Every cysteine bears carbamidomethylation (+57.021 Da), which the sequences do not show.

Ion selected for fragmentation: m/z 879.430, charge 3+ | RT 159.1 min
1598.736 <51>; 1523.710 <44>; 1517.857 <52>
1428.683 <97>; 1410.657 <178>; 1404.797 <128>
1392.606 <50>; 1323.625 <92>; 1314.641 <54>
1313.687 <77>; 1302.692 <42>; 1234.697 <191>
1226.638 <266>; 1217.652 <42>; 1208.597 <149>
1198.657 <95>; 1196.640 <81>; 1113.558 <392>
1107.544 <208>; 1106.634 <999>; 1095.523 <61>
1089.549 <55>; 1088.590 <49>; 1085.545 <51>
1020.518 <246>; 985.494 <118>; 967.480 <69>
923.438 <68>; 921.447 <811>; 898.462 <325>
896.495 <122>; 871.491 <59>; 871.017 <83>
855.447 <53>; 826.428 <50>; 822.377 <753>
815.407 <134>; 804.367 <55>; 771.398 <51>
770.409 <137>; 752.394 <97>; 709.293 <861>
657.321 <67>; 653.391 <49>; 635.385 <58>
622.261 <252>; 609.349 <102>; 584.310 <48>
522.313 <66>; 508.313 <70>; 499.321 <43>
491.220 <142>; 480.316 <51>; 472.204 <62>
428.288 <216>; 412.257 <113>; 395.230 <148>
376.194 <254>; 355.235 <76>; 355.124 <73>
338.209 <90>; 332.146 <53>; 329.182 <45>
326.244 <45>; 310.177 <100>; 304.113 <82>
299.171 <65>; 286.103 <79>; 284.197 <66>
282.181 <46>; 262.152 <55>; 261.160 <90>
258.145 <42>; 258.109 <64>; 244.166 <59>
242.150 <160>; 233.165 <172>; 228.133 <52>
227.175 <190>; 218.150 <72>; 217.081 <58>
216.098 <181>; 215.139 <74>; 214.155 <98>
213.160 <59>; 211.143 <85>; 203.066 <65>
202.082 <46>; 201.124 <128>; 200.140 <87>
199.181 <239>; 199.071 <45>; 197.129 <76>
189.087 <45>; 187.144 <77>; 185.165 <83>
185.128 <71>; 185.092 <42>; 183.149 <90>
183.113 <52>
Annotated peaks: y2 (262.152), y3 (376.194), y4 (491.220), y5 (622.261), y6 (709.293), y7 (822.377), y8 (921.447), y9 (1020.518), y10 (1107.544), y11 (1208.597), y12 (1323.625), y13 (1410.657), b5 (657.321), b6 (770.409), b7 (898.462), b8 (985.494), b9 (1113.558), b10 (1226.638), b11 (1313.687), b12 (1428.683), y7-H2O (804.367), y10-H2O (1089.549), b6-H2O (752.394), b8-H2O (967.480), IS-H2O internal (183.113), VL-CO internal (185.165), TS internal (189.087), DT-H2O internal (199.071), IS internal (201.124), NS internal (202.082), SD internal (203.066), VL internal (213.160), LQ-CO internal (214.155), QS internal (216.098), DT internal (217.081), LQ internal (242.150), SDT-H2O internal (286.103), SDT internal (304.113), LQS internal (329.182)
Peptide: EEIRELQSQISDTSVVLSMDNSR
Assignment confidence: firm
Mods: none | Chemical formula: C107H182N32O43S | Share of listed intensity explained: 54% | From protein: Keratin, type II cytoskeletal 8 (KRT8, P05787) | Position in protein: 230-252 | Protein's organism: Homo sapiens | Measured neutral mass: 2635.268 Da | Order not shown by the fragments: E1-E5, S22-R23

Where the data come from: Organism of origin: Homo sapiens. Conditions of this sample: material: cell line; strain: OVCAR5. Note that fragmentation was by HCD.